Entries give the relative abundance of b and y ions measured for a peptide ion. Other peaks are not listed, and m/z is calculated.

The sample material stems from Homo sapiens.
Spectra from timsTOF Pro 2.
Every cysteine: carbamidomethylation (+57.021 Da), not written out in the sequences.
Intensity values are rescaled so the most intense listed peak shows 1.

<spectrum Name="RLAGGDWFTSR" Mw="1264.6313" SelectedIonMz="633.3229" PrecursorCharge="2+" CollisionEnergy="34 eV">
<mz>262.151 363.199 510.267 570.299 696.346 756.379 903.447 996.453</mz>
<intensity>0.513 0.303 0.842 0.803 1.000 0.329 0.132 0.671</intensity>
<label>"y2" "y3" "y4" "b6" "y5" "b7" "b8" "y9"</label>
</spectrum>

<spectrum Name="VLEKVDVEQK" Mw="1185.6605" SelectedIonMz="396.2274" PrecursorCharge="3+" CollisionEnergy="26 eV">
<mz>275.171 404.214 470.297 503.282 717.378 845.473</mz>
<intensity>1.000 0.433 0.403 0.448 0.194 0.567</intensity>
<label>"y2" "y3" "b4" "y4" "y6" "y7"</label>
</spectrum>

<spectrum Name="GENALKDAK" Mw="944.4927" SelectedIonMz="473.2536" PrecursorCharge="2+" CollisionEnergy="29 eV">
<mz>187.071 218.150 301.114 333.177 372.151 461.272 485.235 574.356 613.330 645.393 728.357 759.436 799.394 888.479</mz>
<intensity>0.223 0.330 0.458 0.745 0.543 0.717 0.113 1.000 0.190 0.783 0.317 0.697 0.122 0.108</intensity>
<label>"b2" "y2" "b3" "y3" "b4" "y4" "b5" "y5" "b6" "y6" "b7" "y7" "b8" "y8"</label>
</spectrum>

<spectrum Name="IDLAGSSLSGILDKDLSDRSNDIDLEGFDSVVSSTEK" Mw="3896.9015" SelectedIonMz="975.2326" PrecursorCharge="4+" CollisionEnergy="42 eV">
<mz>229.118 551.267 650.336 749.404 836.436 1098.531 1137.066 1150.530 1155.553 1307.664 1527.741</mz>
<intensity>0.745 1.000 0.244 0.311 0.633 0.244 0.244 0.700 0.267 0.389 0.289</intensity>
<label>"b2" "y5" "y6" "y7" "y8" "y10" "b22++" "y21++" "y11" "b25++" "y28++"</label>
</spectrum>

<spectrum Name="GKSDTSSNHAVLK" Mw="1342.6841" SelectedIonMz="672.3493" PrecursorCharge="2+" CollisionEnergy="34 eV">
<mz>359.265 430.302 489.230 567.361 768.436 777.337 855.468 914.396 956.516 1071.543 1084.502 1158.575 1197.586</mz>
<intensity>0.744 0.910 0.756 0.782 0.256 0.141 0.731 0.282 0.128 0.667 0.141 1.000 0.423</intensity>
<label>"y3" "y4" "b5" "y5" "y7" "b8" "y8" "b9" "y9" "y10" "b11" "y11" "b12"</label>
</spectrum>

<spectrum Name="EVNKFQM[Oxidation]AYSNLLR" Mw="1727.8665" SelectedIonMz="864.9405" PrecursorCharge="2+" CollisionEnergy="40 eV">
<mz>343.161 401.287 471.256 602.362 618.325 746.383 765.425 836.462 964.456 983.498 1111.556 1127.519 1214.551 1258.625 1328.594 1500.763</mz>
<intensity>1.000 0.126 0.660 0.340 0.194 0.379 0.660 0.117 0.340 0.097 0.126 0.369 0.408 0.408 0.252 0.097</intensity>
<label>"b3" "y3" "b4" "y5" "b5" "b6" "y6" "y7" "b8" "y8" "y9" "b9" "b10" "y10" "b11" "y12"</label>
</spectrum>

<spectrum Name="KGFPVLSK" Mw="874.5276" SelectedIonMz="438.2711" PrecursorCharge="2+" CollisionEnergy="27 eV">
<mz>333.192 347.229 430.245 446.297 529.313 543.350 642.397 690.419 747.440</mz>
<intensity>0.667 0.710 0.739 1.000 0.145 0.623 0.174 0.217 0.159</intensity>
<label>"b3" "y3" "b4" "y4" "b5" "y5" "b6" "y6" "y7"</label>
</spectrum>

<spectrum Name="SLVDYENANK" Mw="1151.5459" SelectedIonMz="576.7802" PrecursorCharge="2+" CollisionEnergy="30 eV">
<mz>201.123 332.193 415.219 446.236 575.278 738.342 853.369 952.437</mz>
<intensity>1.000 0.253 0.505 0.379 0.453 0.253 0.821 0.674</intensity>
<label>"b2" "y3" "b4" "y4" "y5" "y6" "y7" "y8"</label>
</spectrum>

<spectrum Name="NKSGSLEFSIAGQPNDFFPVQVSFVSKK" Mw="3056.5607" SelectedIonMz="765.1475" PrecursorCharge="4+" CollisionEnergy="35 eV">
<mz>474.231 587.315 716.357 794.477 821.435 869.962 998.020 1118.657 1527.821</mz>
<intensity>0.113 0.732 0.464 0.113 0.361 1.000 0.217 0.227 0.392</intensity>
<label>"b5" "b6" "b7" "y7" "y14++" "y15++" "y18++" "y10" "y13"</label>
</spectrum>

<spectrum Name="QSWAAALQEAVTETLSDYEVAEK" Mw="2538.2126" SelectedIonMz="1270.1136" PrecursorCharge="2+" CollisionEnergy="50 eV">
<mz>544.251 575.304 615.289 738.367 985.474 1155.579 1384.648 1385.670 1483.716 1554.753 1683.796</mz>
<intensity>0.344 0.377 0.410 0.344 0.606 0.328 1.000 0.394 0.197 0.836 0.558</intensity>
<label>"b5" "y5" "b6" "y6" "b9" "b11" "y12" "b13" "y13" "y14" "y15"</label>
</spectrum>

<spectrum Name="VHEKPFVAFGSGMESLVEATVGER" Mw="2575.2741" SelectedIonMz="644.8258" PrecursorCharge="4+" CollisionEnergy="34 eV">
<mz>237.135 361.183 366.177 419.235 454.753 460.251 494.272 561.299 628.825 632.336 738.393 758.866 761.364 761.379 837.462 860.447 908.499 1055.567 1060.563 1112.589 1256.642</mz>
<intensity>0.241 0.074 0.062 0.228 1.000 0.321 0.086 0.593 0.414 0.407 0.438 0.549 0.278 0.414 0.228 0.438 0.062 0.346 0.062 0.167 0.068</intensity>
<label>"b2" "y3" "b3" "b7++" "b8++" "y4" "b4" "y5" "b12++" "y6" "b6" "b14++" "y15++" "y7" "b7" "y8" "b8" "b9" "y10" "b10" "b12"</label>
</spectrum>

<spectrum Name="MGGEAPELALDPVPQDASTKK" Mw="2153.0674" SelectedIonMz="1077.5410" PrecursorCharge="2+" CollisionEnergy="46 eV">
<mz>375.133 446.170 534.325 543.223 874.463 1070.584 1084.498 1185.611 1280.619 1298.695 1369.732 1505.730 1620.757</mz>
<intensity>0.480 0.480 0.200 1.000 0.840 0.200 0.200 0.740 0.800 0.260 0.680 0.220 0.260</intensity>
<label>"b4" "b5" "y5" "b6" "y8" "y10" "b11" "y11" "b13" "y12" "y13" "b15" "b16"</label>
</spectrum>